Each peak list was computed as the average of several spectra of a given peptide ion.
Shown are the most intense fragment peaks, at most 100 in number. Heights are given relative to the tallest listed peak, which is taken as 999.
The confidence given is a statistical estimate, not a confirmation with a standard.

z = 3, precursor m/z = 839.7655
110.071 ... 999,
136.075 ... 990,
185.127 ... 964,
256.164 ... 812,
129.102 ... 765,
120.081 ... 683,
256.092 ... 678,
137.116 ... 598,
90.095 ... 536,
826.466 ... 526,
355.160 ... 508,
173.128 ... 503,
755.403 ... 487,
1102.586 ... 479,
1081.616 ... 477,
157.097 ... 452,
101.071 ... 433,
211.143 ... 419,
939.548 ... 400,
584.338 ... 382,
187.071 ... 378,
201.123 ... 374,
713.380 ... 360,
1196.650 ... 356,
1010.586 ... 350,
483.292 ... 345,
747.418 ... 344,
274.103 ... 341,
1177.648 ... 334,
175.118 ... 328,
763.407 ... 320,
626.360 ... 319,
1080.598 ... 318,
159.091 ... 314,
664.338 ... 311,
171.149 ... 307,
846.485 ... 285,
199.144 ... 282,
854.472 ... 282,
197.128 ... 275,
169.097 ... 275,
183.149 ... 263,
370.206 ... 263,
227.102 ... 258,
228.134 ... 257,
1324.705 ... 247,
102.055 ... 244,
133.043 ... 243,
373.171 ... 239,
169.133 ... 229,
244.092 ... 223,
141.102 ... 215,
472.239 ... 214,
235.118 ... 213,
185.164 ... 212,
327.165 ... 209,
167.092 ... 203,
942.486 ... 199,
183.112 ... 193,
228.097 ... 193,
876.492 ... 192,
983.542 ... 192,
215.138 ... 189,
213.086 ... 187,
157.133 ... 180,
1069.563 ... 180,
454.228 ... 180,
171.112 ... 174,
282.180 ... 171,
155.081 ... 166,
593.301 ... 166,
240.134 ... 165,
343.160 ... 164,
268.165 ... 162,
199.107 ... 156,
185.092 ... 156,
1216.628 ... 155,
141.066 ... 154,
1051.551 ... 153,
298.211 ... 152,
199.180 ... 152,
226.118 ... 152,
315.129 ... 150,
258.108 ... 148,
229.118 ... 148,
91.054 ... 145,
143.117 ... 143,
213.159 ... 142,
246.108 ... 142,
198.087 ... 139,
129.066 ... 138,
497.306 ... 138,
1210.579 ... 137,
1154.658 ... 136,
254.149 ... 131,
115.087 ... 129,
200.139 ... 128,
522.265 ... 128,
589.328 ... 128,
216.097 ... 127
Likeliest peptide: DASVVVVSSAISADNPEIVAAHEAR(+10)
Confidence: 0.99
Mods: a heavy SILAC label on R25; Matched intensity: 26%; Bonds covered: 13 of 24; Taxon: Escherichia coli
Labelled peaks: 185.127 y1, 256.164 y2, 522.265 y4, 593.301 y5, 664.338 y6, 763.407 y7, 876.492 y8, 1102.586 y10, 1216.628 y11, 187.071 b2, 274.103 b3, 373.171 b4, 472.239 b5, 256.092 b3-H2O, 355.160 b4-H2O, 454.228 b5-H2O, 246.108 a3, 298.211 internal VVV, 102.055 Imm-E, 110.071 Imm-H

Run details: In terms of species, the sample is from Escherichia coli. Fragmentation | HCD.